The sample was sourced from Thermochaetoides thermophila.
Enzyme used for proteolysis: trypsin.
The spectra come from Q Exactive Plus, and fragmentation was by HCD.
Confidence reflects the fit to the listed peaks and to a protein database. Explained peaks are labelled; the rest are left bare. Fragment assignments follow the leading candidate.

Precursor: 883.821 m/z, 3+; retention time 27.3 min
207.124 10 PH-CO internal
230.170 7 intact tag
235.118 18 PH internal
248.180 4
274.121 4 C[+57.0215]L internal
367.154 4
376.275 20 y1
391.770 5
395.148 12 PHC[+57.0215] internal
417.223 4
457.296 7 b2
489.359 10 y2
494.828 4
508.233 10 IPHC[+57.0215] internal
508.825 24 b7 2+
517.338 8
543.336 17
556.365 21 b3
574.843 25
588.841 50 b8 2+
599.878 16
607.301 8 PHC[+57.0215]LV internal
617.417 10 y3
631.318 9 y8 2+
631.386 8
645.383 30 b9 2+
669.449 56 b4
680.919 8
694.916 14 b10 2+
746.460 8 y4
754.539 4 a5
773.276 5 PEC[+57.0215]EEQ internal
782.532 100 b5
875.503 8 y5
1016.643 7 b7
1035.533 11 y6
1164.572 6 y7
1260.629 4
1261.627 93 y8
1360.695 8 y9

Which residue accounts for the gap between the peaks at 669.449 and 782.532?
The interval measures 113.083 and matches leucine or isoleucine (L/I), residue mass 113.084.

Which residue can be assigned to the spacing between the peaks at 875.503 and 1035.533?
Measured gap 160.030 versus residue mass 160.031: a match to cysteine (C) with carbamidomethylation.

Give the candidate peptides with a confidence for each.
[+229.1629]-NLVIIPHC[+57.0215]LVPEC[+57.0215]EEQIK[+229.1629]
Estimated probability: 99%
Runners-up: none in contention

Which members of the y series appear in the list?
y1, y2, y3, y4, y5, y6, y7, y8 and y9.

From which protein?
proline--tRNA ligase (CTHT_0036140, G0S7A3, Chaetomium thermophilum), residues 466 to 483.

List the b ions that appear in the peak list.
b2, b3, b4, b5, b7, b8, b9 and b10.

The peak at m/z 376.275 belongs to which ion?
m/z 376.275 is due to y1, that is, the last residue (K), charge 1+.